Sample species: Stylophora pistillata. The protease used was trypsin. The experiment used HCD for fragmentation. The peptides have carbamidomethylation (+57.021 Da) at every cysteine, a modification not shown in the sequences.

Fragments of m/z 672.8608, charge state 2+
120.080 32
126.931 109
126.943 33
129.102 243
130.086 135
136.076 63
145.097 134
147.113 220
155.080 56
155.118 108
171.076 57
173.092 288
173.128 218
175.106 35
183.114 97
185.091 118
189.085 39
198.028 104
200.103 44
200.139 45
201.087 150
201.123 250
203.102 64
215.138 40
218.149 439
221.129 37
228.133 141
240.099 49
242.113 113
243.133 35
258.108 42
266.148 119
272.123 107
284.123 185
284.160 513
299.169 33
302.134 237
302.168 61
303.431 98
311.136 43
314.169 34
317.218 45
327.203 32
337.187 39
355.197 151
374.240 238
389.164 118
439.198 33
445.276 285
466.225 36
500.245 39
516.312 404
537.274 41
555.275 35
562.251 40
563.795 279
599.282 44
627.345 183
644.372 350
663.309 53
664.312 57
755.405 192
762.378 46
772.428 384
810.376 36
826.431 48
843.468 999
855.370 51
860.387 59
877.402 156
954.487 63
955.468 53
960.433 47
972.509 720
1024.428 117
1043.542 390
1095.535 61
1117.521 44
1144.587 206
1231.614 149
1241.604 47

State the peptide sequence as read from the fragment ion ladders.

Neutral mass 1343.707 Da (precursor m/z 672.8608, 2+).

For the y series, read from the C-terminus and start from water plus a proton (19.018):
y1 147.113: +128.095 = K
y2 218.149: +71.036 = A
y3 317.218: +99.069 = V
y4 374.240: +57.022 = G
y5 445.276: +71.036 = A
y6 516.312: +71.036 = A
y7 644.372: +128.060 = Q
y8 772.428: +128.056 = Q
y9 843.468: +71.040 = A
y10 972.509: +129.041 = E
y11 1043.542: +71.033 = A
y12 1144.587: +101.045 = T
y13 1231.614: +87.027 = S
Spacing between the final y ion and MH+: 113.10 = L/I

b ladder (N-terminus first), start = proton (1.007):
b2 201.123: +200.116 = a gap (could be L/I + S, or T + V, in either order)
b3 302.168: +101.045 = T

The assignment is LSTAEAQQAAGVAK, and calculation gives its mass as 1343.704 Da. Note that the steps do not separate L from I.

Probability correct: 99%
Fragment assignments:
843.468	y9
972.509	y10
284.160	b3-H2O
218.149	y2
516.312	y6
1043.542	y11
772.428	y8
644.372	y7
173.092	int. TA
445.276	y5
563.795	y12-H2O(2+)
201.123	b2
129.102	y1-H2O
374.240	y4
302.134	int. TAE
147.113	y1
173.128	a2
1144.587	y12
755.405	y8-NH3
284.123	int. TAE-H2O
627.345	y7-NH3
355.197	b4-H2O
201.087	int. AE
1231.614	y13
228.133	int. AGV
130.086	y1-NH3
145.097	int. TA-CO
389.164	int. STAE
272.123	int. AEA
183.114	b2-H2O
954.487	y10-H2O
302.168	b3
171.076	int. ST-H2O
155.080	int. TA-H2O
955.468	y10-NH3
826.431	y9-NH3
200.139	y2-H2O
317.218	y3
200.103	int. AQ
189.085	int. ST
555.275	b6-H2O
299.169	int. AAGV